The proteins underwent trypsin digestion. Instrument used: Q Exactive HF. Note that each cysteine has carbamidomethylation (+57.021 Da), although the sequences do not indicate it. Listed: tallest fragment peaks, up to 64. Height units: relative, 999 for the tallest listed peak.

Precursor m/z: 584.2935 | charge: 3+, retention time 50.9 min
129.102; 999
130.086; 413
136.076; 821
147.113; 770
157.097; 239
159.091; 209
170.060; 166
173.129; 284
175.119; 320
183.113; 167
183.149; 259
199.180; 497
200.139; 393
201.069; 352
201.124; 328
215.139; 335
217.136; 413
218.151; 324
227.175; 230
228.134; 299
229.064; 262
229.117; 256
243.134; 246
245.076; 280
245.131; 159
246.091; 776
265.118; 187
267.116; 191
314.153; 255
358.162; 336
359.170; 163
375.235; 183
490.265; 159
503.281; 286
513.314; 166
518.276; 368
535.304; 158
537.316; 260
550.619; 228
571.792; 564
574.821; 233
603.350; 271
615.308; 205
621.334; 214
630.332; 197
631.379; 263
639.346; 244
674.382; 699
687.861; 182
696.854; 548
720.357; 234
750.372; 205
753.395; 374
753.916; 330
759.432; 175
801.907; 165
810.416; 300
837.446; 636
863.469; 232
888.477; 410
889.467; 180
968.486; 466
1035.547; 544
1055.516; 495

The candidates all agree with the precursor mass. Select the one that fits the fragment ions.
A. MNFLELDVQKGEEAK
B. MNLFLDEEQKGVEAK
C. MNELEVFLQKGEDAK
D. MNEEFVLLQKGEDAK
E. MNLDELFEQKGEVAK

E: MNLDELFEQKGEVAK. Totals of matched b and y ions: 6 for A, 11 for B, 8 for C, 6 for D and 15 for E.

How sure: very strong
Ions assigned: 129.10 (y1-H2O), 130.09 (y1-NH3), 147.11 (y1), 200.14 (y2-H2O), 201.12 (y2-NH3), 218.15 (y2), 229.06 (b2-NH3), 246.09 (b2), 358.16 (int(LDE)), 359.17 (b3), 503.28 (y5), 518.28 (y9 2+), 574.82 (y10 2+), 630.33 (y11-H2O 2+), 631.38 (y6), 639.35 (y11 2+), 687.86 (y12-H2O 2+), 696.85 (y12 2+), 753.40 (y13 2+), 759.43 (y7), 801.91 (y14-NH3 2+), 810.42 (y14 2+), 888.48 (y8), 1035.55 (y9)